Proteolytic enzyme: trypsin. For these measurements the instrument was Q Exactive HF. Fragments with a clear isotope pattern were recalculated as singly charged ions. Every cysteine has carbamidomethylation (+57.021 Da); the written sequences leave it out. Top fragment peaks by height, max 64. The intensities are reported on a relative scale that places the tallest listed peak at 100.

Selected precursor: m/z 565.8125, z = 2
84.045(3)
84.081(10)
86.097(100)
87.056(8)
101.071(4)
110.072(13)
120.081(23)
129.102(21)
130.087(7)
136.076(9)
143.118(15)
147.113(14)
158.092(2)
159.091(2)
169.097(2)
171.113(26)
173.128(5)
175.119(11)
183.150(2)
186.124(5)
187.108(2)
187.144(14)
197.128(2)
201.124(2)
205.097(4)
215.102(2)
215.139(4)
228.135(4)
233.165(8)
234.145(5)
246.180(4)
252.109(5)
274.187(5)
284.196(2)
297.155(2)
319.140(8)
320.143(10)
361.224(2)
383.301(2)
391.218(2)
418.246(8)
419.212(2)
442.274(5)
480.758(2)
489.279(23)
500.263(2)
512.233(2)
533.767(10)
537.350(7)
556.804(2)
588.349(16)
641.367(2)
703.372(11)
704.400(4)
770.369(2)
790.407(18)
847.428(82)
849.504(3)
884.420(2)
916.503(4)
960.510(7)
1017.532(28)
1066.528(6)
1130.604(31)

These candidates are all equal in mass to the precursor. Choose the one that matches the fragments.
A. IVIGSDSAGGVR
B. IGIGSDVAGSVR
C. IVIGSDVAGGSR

B, sequence IGIGSDVAGSVR. Matched b and y ions stand at 3 for A, 14 for B and 2 for C.

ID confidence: 0.99
Marked peaks: 86.097 -> Imm-L/I; 143.118 -> a2; 158.092 -> y1-17; 169.097 -> internal-SV-18; 171.113 -> b2; 175.119 -> y1; 187.108 -> internal-SV; 215.102 -> internal-DV; 228.135 -> internal-GIG; 274.187 -> y2; 284.196 -> b3; 361.224 -> y3; 418.246 -> y4; 480.758 -> y10^2; 489.279 -> y5; 500.263 -> y11-18^2; 556.804 -> p-18^2; 588.349 -> y6; 703.372 -> y7; 790.407 -> y8; 847.428 -> y9; 960.510 -> y10; 1017.532 -> y11